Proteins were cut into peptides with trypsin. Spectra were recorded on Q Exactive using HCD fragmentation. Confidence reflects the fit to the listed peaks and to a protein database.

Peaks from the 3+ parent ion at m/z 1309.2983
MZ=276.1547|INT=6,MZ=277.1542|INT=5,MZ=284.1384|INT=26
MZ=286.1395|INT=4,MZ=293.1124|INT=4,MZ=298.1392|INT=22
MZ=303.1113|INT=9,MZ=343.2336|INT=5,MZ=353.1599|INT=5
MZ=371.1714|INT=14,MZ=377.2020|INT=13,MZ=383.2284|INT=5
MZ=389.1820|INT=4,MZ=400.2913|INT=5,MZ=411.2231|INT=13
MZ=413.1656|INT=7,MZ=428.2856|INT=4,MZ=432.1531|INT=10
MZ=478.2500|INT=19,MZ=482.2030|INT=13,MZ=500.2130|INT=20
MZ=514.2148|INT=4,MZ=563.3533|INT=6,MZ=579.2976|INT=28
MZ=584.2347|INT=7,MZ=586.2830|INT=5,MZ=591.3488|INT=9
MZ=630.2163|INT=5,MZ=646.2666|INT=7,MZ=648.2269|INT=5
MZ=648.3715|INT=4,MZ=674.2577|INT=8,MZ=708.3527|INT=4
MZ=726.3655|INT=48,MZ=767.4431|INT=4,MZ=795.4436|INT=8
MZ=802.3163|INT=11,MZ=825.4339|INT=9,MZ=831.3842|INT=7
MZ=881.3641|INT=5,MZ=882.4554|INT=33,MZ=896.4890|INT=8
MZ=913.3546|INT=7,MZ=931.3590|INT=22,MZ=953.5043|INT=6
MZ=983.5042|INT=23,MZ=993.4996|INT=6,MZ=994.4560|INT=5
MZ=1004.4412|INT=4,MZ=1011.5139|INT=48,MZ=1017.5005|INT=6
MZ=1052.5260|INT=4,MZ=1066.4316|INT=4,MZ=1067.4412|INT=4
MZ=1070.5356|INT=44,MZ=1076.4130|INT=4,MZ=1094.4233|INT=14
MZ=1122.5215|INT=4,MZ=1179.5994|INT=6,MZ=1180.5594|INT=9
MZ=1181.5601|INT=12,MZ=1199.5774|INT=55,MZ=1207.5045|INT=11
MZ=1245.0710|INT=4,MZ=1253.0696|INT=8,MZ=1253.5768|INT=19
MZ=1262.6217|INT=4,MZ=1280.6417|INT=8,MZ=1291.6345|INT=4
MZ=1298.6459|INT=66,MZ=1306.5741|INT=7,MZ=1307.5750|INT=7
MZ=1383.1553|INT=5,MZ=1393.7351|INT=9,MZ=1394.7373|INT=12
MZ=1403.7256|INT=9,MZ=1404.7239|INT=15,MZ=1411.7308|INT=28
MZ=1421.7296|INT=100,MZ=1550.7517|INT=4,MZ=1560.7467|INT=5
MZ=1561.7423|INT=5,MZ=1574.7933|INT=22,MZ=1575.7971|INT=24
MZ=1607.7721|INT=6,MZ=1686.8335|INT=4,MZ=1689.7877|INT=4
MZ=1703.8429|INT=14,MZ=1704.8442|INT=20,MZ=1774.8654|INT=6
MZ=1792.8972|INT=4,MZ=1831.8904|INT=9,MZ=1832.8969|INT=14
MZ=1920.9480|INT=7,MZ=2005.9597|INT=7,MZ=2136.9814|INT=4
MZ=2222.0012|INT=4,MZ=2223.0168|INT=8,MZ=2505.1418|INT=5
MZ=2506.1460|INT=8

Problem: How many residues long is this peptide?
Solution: 35 amino acid residues.

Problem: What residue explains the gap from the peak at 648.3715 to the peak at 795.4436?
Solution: The distance between the peaks is 147.0721, which fits the residue mass of phenylalanine (F), 147.0684.

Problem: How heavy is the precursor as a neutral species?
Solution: The neutral mass is 3924.873 Da, from (m/z − 1.00728) × 3.

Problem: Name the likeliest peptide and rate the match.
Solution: KISVYGFTDPAEIPWSEC[+71.0371]GAEYIVESTGVFTTTEK, 0.90

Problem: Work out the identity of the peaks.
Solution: b13 = 1421.7296; y12 = 1298.6459; y11 = 1199.5774; y6 = 726.3655; b9 = 1011.5139; y10 = 1070.5356; y8 = 882.4554; y5 = 579.2976; y13 = 1411.7308; internal PW = 284.1384; y14 iso1 = 1575.7971; y9 = 983.5042; y14 = 1574.7933; internal PAE = 298.1392; y15 iso1 = 1704.8442; internal PWSE = 500.2130; y4 = 478.2500; y22++ iso1 = 1253.5768; b13-H2O iso1 = 1404.7239; y15 = 1703.8429; internal PWS = 371.1714; y17 iso1 = 1832.8969; y3 = 377.2020; internal PAEI = 411.2231; y11-H2O = 1181.5601; a13 iso1 = 1394.7373; internal EC[+71.0371]GA = 432.1531; b13-H2O = 1403.7256; y17 = 1831.8904; internal C[+71.0371]GA = 303.1113; b5 = 591.3488; a13 = 1393.7351; y7 = 825.4339; y12-H2O = 1280.6417; y22 iso1 = 2506.1460; y20 iso1 = 2223.0168; y22++ = 1253.0696; b7 = 795.4436; b8 = 896.4890; internal PWSEC[+71.0371] = 674.2577; internal DPAE = 413.1656; b17 = 1920.9480; y2 = 276.1547; b9-H2O = 993.4996; y16 = 1774.8654; b11 = 1179.5994; a5 = 563.3533; internal PWS-H2O = 353.1599; internal YI = 277.1542; a4 = 400.2913; y22 = 2505.1418; b4 = 428.2856; internal EY = 293.1124; y20 = 2222.0012; y6-H2O = 708.3527; y10-H2O = 1052.5260; b6 = 648.3715; a7 = 767.4431

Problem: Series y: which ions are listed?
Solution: y2, y3, y4, y5, y6, y7, y8, y9, y10, y11, y12, y13, y14, y15, y16, y17, y20 and y22.

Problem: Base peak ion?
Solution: m/z 1421.7296 = b13; the first 13 residues (KISVYGFTDPAEI), charge 1+.